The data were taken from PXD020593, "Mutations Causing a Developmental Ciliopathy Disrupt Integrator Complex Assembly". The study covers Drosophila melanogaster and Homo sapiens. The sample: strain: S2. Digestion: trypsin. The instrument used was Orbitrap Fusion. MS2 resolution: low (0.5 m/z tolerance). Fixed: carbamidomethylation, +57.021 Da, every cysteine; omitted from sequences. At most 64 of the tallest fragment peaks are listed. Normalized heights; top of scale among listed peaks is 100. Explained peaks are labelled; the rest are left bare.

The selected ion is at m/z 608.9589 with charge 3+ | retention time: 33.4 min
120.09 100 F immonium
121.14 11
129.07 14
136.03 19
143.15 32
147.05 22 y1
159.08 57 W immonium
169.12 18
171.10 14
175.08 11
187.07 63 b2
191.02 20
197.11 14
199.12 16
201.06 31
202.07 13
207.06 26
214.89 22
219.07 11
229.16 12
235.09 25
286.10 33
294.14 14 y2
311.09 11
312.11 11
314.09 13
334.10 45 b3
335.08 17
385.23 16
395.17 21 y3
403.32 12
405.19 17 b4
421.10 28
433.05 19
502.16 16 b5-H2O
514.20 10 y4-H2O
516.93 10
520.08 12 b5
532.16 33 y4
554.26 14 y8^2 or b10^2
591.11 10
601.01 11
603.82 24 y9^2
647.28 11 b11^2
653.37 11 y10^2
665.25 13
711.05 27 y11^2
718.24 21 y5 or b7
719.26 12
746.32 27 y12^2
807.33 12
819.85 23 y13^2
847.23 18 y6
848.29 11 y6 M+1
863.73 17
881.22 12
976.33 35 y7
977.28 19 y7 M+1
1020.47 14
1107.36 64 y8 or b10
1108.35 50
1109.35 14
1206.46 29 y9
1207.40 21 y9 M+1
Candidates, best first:
- VSFADVVMEEWHTFK (prob. 99%)
Modifications: none; Theoretical neutral mass: 1823.8553 Da; Precursor mass error: -0.2 ppm; Cleavages seen: 11 of 14; Neutral mass: 1823.855 Da; Termini: one end was not made by the enzyme